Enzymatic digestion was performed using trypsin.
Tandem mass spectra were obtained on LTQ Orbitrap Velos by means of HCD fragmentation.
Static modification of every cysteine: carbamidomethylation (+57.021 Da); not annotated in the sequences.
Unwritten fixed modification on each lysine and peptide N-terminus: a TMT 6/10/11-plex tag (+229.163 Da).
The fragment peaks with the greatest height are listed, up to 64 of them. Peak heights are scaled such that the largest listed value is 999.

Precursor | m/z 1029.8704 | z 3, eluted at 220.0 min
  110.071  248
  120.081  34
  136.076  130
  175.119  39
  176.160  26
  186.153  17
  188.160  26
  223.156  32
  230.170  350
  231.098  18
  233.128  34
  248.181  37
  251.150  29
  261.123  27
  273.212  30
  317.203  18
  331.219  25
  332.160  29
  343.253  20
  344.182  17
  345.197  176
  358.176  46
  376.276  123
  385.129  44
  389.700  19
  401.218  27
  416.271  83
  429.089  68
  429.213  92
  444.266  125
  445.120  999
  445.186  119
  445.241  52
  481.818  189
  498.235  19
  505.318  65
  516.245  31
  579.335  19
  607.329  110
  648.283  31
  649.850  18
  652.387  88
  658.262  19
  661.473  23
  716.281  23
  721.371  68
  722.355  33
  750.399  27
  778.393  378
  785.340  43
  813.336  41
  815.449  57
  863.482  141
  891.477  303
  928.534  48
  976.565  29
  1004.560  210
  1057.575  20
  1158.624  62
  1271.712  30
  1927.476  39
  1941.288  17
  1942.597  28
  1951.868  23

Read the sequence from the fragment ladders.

The 3+ precursor ion, m/z 1029.8704, has neutral mass 3086.589 Da.

Starting from water plus a proton (19.018), the y series reads from the C-terminus:
y1 376.276: +357.258 = K(+229.16)
y2 505.318: +129.042 = E
y3 652.387: +147.069 = F
y4 815.449: +163.062 = Y
y5 928.534: +113.085 = L/I
y6 1057.575: +129.041 = E
y7 1158.624: +101.049 = T
y8 1271.712: +113.088 = L/I
MH+ minus the last y ion: 1815.88 = a gap, not read here

b-ion series, N-terminus onward, starting at 1.007 (a proton):
b1 345.197: +344.190 = D with the terminal +229.16
b2 444.266: +99.069 = V
b3 607.329: +163.063 = Y
b4 721.371: +114.042 = N
b5 778.393: +57.022 = G
b6 891.477: +113.084 = L/I
b7 1004.560: +113.083 = L/I

The complement of y 1271.712 lies 812.33 from b 1004.560: a gap, not read here

Combined: DVYNGLL<gap 812.33>LTELYFEK. These steps give only the mass of each gap. Any L could be I.

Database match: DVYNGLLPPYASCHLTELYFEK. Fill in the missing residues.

812.33 = PPYASC[Carbamidomethyl]H (calculated 812.328)
The whole peptide comes to 3086.583 Da, against 3086.589 measured.

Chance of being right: 99%
Peak annotations: Imm-H 110.071; Imm-F 120.081; Imm-Y 136.076; internal-HL-28 223.156; tag ion 230.170; internal-TE 231.098; internal-PY-28 233.128; internal-HL 251.150; internal-PY 261.123; a1 317.203; internal-PYA 332.160; internal-LTE 344.182; b1 345.197; internal-PPY 358.176; y1 376.276; internal-SCH 385.129; a2 416.271; internal-PPYA 429.213; b2 444.266; y2 505.318; internal-PPYAS 516.245; a3 579.335; b3 607.329; y3 652.387; internal-PYASCH 716.281; b4 721.371; a5 750.399; b5 778.393; y4 815.449; a6 863.482; b6 891.477; y5 928.534; a7 976.565; b7 1004.560; y6 1057.575; y7 1158.624; y8 1271.712